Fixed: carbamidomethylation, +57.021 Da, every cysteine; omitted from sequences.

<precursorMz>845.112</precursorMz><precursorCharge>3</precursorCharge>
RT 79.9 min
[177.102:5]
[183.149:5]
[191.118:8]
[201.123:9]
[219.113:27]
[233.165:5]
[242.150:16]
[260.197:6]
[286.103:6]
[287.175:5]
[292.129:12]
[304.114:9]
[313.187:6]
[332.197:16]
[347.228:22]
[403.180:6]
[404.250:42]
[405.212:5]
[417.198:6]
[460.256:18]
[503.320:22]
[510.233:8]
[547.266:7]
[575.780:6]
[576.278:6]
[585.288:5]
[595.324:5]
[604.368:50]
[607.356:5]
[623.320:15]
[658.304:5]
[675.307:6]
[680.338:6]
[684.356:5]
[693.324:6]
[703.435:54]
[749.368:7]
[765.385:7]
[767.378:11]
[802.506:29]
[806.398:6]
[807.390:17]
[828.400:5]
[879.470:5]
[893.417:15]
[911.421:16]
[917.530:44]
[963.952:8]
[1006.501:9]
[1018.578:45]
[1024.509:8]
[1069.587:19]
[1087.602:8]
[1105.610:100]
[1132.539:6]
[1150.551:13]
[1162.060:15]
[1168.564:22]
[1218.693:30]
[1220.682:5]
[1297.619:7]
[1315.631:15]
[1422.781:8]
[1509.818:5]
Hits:
- FAIQYGSGSLSGFLSTDVVTVGSLK	very strong
Modified residues: none; Molecular formula: C115H181N27O37; Intensity explained: 81%; Bonds covered: 21 of 24; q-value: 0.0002; Species: Psylliodes chrysocephalus; Measured neutral mass: 2532.314 Da; Stretches of unproven order: F1-A2, G8-S9, L24-K25
Ions assigned: {"1105.610": "y11", "703.435": "y7", "604.368": "y6", "1018.578": "y10", "917.530": "y9", "404.250": "y4", "1218.693": "y12", "802.506": "y8", "219.113": "b2", "347.228": "y3", "503.320": "y5", "1168.564": "b12", "460.256": "b4", "332.197": "b3", "242.150": "int IQ", "911.421": "b9", "1315.631": "b13", "893.417": "b9-H2O", "623.320": "b5", "1150.551": "b12-H2O", "292.129": "int QY", "767.378": "b7", "1006.501": "b10-H2O", "304.114": "int STD", "201.123": "int SL", "1087.602": "y11-H2O", "191.118": "a2", "1422.781": "y14", "1024.509": "b10", "1297.619": "b13-H2O", "749.368": "b7-H2O", "403.180": "int STDV", "313.187": "int AIQ", "680.338": "b6", "260.197": "y2", "417.198": "int LSTD", "286.103": "int STD-H2O", "1509.818": "y15", "405.212": "int IQY", "595.324": "a5"}

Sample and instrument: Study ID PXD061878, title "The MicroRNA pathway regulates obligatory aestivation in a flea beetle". Derived from Psylliodes chrysocephalus. Recorded for this sample: material: whole body, adult females (pool of 4). Cleaved with trypsin. The instrument was Q Exactive, and the fragmentation method was HCD.